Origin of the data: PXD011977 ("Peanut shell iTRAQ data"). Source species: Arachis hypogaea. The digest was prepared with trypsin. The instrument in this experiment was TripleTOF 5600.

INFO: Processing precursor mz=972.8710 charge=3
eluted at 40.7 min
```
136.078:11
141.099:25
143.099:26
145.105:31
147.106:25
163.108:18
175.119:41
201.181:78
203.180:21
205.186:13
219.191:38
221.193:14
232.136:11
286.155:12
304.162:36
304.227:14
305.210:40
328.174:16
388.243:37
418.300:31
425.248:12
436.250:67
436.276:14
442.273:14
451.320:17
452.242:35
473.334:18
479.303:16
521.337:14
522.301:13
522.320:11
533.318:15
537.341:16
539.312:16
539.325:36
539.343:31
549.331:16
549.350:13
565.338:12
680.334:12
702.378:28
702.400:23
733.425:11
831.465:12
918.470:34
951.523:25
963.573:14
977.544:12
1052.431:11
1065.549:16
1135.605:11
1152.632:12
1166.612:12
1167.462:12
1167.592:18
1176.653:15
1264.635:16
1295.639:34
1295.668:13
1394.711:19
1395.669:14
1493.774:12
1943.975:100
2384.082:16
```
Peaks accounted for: y1 (175.119), y2 (232.136), y4 (442.273), y5 (539.325), y6 (702.400), y8 (918.470), y9 (1065.549), y10 (1166.612), y11 (1295.639), y12 (1394.711), y13 (1493.774), y18²⁺ (1176.653), b1 (452.242), b2 (565.338), y4-NH3 (425.248), y5-NH3 (522.301), a2 (537.341), int PMV (328.174), Imm-Y (136.078)
ID: [iTRAQ8plex]-M[Oxidation]IPTK[iTRAQ8plex]PMVVETFSEYPPLGR, more likely than not; else [iTRAQ8plex]-MIPTK[iTRAQ8plex]PM[Oxidation]VVETFSEYPPLGR, less likely
Precursor neutral mass: 2915.591 Da